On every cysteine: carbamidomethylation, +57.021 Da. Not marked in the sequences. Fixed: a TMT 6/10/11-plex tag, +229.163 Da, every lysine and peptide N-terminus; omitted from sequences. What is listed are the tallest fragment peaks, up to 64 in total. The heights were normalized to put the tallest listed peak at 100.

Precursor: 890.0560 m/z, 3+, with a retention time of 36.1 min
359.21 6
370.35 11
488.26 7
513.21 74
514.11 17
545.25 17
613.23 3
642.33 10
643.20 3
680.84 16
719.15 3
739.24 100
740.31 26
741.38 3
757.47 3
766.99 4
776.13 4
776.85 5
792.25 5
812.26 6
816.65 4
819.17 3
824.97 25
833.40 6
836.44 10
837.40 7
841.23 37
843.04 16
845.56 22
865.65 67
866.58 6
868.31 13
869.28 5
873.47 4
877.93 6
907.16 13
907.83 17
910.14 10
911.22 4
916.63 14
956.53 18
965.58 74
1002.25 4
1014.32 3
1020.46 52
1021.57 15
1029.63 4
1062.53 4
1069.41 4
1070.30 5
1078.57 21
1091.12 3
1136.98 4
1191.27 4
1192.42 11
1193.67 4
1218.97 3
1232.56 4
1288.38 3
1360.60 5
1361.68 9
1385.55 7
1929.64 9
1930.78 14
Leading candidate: EEGPPPPSPDGASS[Phospho]DAEPEPPSGR, probability 60%; EEGPPPPSPDGAS[Phospho]SDAEPEPPSGR, probability 40%
The fragments leave the site open.
Organism: Homo sapiens
Measured neutral mass: 2667.146 Da
Annotation for the first candidate:
359.21 6 b1
370.35 11 y7²⁺ or b5²⁺
488.26 7 b2
513.21 74 y5
514.11 17 y5 isotope
545.25 17 b3
613.23 3 ?
642.33 10 y6 or b4
643.20 3 ?
680.84 16 b12²⁺
719.15 3 ?
739.24 100 y7 or b5
740.31 26 ?
741.38 3 ?
757.47 3 ?
766.99 4 ?
776.13 4 ?
776.85 5 ?
792.25 5 ?
812.26 6 ?
816.65 4 ?
819.17 3 ?
824.97 25 y16²⁺
833.40 6 ?
836.44 10 b6
837.40 7 ?
841.23 37 ?
843.04 16 ?
845.56 22 ?
865.65 67 b15²⁺
866.58 6 ?
868.31 13 y8 or y17²⁺
869.28 5 ?
873.47 4 ?
877.93 6 ?
907.16 13 ?
907.83 17 y18-H2O²⁺
910.14 10 ?
911.22 4 ?
916.63 14 ?
956.53 18 b17-H2O²⁺ or y19-H2O²⁺
965.58 74 y19²⁺ or b17²⁺
1002.25 4 ?
1014.32 3 ?
1020.46 52 b8
1021.57 15 b8 isotope
1029.63 4 b19-H3PO4²⁺
1062.53 4 y21²⁺
1069.41 4 b19-H2O²⁺
1070.30 5 ?
1078.57 21 b19²⁺
1091.12 3 y22²⁺
1136.98 4 ?
1191.27 4 ?
1192.42 11 ?
1193.67 4 ?
1218.97 3 b22²⁺
1232.56 4 b10
1288.38 3 ?
1360.60 5 b12
1361.68 9 ?
1385.55 7 ?
1929.64 9 y19 or b17
1930.78 14 ?

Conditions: Sample origin: Homo sapiens. Sample details: strain: HEK293T; material: cells; extract: phosphopeptide enrichment (Fe-NTA); fraction: 2. Proteins were subjected to digestion with trypsin. Run on Orbitrap Fusion Lumos, fragmented with CID. Fragment m/z values are accurate only to about 0.5.